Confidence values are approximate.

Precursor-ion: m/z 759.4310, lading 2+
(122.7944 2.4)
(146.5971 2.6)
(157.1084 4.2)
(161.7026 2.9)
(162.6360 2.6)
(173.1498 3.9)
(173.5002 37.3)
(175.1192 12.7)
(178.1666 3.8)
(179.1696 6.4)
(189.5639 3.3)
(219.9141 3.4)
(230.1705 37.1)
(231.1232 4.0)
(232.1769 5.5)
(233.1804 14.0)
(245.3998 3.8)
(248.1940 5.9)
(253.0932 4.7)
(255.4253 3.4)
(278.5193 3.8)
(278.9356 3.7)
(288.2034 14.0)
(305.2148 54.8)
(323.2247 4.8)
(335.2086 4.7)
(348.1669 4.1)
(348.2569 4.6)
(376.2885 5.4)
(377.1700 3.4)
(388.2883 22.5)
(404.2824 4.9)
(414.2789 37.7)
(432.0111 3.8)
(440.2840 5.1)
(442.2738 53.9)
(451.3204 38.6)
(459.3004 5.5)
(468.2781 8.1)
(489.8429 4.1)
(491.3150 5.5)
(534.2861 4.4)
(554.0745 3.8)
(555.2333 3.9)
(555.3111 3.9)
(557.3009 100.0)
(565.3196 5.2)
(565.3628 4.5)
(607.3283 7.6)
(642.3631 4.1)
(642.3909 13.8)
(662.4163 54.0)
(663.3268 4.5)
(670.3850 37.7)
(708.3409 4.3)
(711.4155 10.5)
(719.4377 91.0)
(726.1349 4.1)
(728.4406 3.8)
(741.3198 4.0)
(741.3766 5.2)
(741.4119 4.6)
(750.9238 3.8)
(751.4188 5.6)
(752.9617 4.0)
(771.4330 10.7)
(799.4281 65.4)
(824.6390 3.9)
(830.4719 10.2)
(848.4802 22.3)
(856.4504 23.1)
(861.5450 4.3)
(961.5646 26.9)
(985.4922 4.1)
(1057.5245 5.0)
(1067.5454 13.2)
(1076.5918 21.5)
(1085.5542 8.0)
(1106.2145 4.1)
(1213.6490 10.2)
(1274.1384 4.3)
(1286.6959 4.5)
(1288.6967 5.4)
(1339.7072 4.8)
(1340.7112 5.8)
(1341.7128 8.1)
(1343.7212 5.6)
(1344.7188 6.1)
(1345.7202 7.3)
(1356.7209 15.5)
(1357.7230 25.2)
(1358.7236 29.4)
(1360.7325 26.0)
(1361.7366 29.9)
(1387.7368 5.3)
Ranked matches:
  (+304.21)-HDLEGPNK(+304.21) | 0.99
Mods: a TMTpro tag on the N-terminus and a TMTpro tag on K8 | Theoretical neutral mass: 1516.8495 Da | Precursor error: -1.3 ppm | Bond coverage: 7 of 7 | Residues the ladder does not order: none
Marked peaks: 451.3204 -> y1, 565.3628 -> y2, 662.4163 -> y3, 719.4377 -> y4, 848.4802 -> y5, 961.5646 -> y6, 1076.5918 -> y7, 442.2738 -> b1, 557.3009 -> b2, 670.3850 -> b3, 799.4281 -> b4, 856.4504 -> b5, 1067.5454 -> b7, 830.4719 -> y5-H2O, 414.2789 -> a1, 642.3909 -> a3, 771.4330 -> a4, 750.9238 -> precursor-NH3++, 305.2148 -> intact tag, 751.4188 -> precursor-NH3++ 13C

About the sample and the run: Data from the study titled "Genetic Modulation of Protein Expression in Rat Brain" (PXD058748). Sample organism: Rattus norvegicus. Experimental condition: material: whole brain. Peptides were produced with trypsin as the protease. The fragmentation method was HCD, and the measurements were made on Orbitrap Fusion.